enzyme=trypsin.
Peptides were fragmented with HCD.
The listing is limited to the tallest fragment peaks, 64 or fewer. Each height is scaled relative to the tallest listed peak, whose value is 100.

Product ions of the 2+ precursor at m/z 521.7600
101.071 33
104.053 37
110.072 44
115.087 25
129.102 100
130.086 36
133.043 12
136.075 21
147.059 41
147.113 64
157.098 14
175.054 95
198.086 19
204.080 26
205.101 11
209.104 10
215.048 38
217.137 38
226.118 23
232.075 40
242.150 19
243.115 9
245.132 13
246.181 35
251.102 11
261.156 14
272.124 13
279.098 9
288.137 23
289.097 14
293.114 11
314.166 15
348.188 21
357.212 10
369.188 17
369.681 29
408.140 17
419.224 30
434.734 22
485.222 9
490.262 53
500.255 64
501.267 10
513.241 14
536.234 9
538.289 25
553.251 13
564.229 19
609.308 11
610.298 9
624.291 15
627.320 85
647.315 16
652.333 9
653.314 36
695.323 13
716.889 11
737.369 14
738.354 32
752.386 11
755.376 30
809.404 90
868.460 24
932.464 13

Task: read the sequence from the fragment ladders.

For the precursor at m/z 521.7600 in charge state 2+, the neutral mass is 1041.505 Da.

The y series goes from the C-terminus, and its starting value is water plus a proton (19.018):
y1 147.113: +128.095 = K
y2 261.156: +114.043 = N
y3 348.188: +87.032 = S
y4 419.224: +71.036 = A
y5 490.262: +71.038 = A
y6 627.320: +137.058 = H
y7 755.376: +128.056 = Q
y8 868.460: +113.084 = L/I
From the last y ion to the intact peptide (MH+): 174.05 = a gap consistent with S + S

The b ladder begins at 1.007 (a proton) and is read from the N-terminus:
b? 175.054: +174.047 = a gap consistent with S + S
b? 288.137: +113.083 = L/I
b? 553.251: +265.114 = a gap (could be H + Q, in either order)
b? 624.291: +71.040 = A
b? 695.323: +71.032 = A
Going from the last b ion to the whole peptide (MH+ minus water): 329.18 = a gap, left open

The steps fix (174.047 Da)LQHAASNK, where a mass stands for residues that they leave open. L is written for L/I.

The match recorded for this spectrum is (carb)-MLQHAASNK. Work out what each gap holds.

174.047 Da is (carb)-M, whose residues add up to 174.046.
Its calculated mass is 1041.503 Da, and the precursor gives 1041.505.

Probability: 99%
Ion assignments: 101.071 = Q immonium, 104.053 = M immonium, 110.072 = H immonium, 129.102 = y1-H2O, 130.086 = y1-NH3, 147.059 = a1, 147.113 = y1, 175.054 = b1, 209.104 = int. HA, 242.150 = int. LQ, 261.156 = y2, 288.137 = b2, 314.166 = y6(2+), 348.188 = y3, 369.188 = y7-H2O(2+), 369.681 = y7-NH3(2+), 419.224 = y4, 434.734 = y8(2+), 490.262 = y5, 513.241 = precursor-NH3(2+), 536.234 = b4-NH3, 553.251 = b4, 609.308 = y6-H2O, 610.298 = y6-NH3, 624.291 = b5, 627.320 = y6, 695.323 = b6, 737.369 = y7-H2O, 738.354 = y7-NH3, 755.376 = y7, 868.460 = y8